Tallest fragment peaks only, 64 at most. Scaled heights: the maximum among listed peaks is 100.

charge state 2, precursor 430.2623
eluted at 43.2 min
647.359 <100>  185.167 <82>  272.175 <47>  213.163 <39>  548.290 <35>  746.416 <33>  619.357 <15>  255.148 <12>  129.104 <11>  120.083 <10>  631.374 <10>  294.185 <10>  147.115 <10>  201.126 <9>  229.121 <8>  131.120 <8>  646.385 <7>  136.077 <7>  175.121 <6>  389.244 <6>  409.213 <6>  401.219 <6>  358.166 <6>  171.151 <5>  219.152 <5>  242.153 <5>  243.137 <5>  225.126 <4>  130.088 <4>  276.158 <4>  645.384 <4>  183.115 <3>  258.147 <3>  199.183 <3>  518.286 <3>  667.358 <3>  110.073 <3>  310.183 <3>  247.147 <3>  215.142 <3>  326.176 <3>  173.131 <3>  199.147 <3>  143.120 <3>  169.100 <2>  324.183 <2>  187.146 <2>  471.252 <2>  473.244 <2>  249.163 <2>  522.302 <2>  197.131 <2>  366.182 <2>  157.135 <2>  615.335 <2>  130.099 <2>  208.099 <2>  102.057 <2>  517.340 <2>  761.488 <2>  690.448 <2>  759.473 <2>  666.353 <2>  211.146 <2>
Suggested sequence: IVVFEPR, 99%
Formula: C41H66N10O10
Precursor mass error: +15.9 ppm
Intensity explained: 60%
Backbone bonds with an ion: 5 of 6
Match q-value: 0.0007
Order not fixed by the main ion series: I1-V2
Peak assignments: 102.057 (Imm-E), 120.083 (Imm-F), 171.151 (int(VV-CO)), 175.121 (y1), 185.167 (a2), 199.147 (int(VV)), 213.163 (b2), 219.152 (int(VF-CO)), 247.147 (int(VF)), 255.148 (y2-NH3), 272.175 (y2), 324.183 (y5²⁺), 401.219 (y3), 473.244 (int(VFEP)), 548.290 (y4), 647.359 (y5)

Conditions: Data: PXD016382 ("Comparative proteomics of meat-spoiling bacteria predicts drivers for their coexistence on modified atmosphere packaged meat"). Sample conditions: material: bacterial cells; medium: meat simulation medium; time: exponential growth phase. Proteins were subjected to digestion with trypsin. The instrument was Q Exactive HF-X, and the fragmentation method was HCD.